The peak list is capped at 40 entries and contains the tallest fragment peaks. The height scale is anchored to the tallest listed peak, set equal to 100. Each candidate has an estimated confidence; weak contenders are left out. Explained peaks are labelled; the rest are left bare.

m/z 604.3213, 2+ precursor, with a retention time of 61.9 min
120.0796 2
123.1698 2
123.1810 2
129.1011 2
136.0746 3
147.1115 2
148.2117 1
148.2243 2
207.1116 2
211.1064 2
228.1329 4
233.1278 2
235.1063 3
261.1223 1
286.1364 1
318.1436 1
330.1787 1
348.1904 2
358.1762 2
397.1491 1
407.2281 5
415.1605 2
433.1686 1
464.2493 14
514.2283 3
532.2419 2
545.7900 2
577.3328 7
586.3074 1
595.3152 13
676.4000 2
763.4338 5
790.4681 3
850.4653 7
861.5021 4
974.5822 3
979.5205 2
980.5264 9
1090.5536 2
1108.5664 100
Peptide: none found

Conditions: The study's record names Yarrowia lipolytica and Rhodotorula toruloides. The sample: strain: IFO0880; material: cells; method: label-free data-dependent acquisition, Orbitrap Fusion Lumos. Digestion was done with trypsin. Peptides were fragmented with HCD.